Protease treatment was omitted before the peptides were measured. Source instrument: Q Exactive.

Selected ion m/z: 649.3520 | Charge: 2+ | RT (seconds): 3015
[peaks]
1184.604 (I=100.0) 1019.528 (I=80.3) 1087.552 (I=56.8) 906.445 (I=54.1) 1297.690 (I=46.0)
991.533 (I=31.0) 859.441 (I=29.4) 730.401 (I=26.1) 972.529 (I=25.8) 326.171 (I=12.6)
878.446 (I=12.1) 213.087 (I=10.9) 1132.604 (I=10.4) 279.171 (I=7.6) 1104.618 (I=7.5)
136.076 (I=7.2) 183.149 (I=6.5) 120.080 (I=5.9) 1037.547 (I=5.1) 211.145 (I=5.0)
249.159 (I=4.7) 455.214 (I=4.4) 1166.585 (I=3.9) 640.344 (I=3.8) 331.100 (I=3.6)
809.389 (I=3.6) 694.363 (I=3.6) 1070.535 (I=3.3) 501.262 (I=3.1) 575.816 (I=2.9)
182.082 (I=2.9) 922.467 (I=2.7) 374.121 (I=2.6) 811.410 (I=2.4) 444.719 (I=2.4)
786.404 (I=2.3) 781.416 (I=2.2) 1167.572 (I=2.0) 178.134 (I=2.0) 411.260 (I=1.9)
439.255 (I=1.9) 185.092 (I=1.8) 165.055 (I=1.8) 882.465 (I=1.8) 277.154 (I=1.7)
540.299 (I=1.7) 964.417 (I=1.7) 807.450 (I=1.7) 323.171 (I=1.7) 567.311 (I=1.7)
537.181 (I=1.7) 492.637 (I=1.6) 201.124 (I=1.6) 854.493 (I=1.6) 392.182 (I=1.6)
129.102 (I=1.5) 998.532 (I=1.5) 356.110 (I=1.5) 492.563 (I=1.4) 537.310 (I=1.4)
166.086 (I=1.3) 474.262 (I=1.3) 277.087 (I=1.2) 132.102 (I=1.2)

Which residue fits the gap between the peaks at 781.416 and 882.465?
It works out to 101.049, which fits threonine (T) (residue mass 101.048).

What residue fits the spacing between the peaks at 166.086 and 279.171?
The two peaks differ by 113.085; this matches leucine or isoleucine (L/I), residue mass 113.084.

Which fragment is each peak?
{"166.086": "y1", "279.171": "y2", "730.401": "y6", "859.441": "y7", "972.529": "y8", "1087.552": "y9", "1184.604": "y10", "211.145": "b2", "326.171": "b3", "439.255": "b4", "781.416": "b7", "882.465": "b8", "1019.528": "b9", "1132.604": "b10", "1070.535": "y9-17", "1166.585": "y10-18", "1167.572": "y10-17", "501.262": "b9-18^2", "183.149": "a2", "411.260": "a4", "991.533": "a9", "1104.618": "a10", "640.344": "parent-18^2", "1297.690": "parent", "185.092": "int(PD-28)", "213.087": "int(PD)", "455.214": "int(PDLE)", "120.080": "immonium F"}

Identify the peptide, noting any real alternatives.
LPDLEGRTHIF
Match probability: 99%
Alternative assignments: none found

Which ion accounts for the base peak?
m/z 1184.604 is y10: the last 10 residues (PDLEGRTHIF), charge 1+.

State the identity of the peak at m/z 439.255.
Assignment for m/z 439.255: b4, i.e. the first 4 residues (LPDL), charge 1+.

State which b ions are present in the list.
b2, b3, b4, b7, b8, b9 and b10.

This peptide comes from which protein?
26S proteasome regulatory subunit 7 (PSMC2, P35998), residues 345 to 355.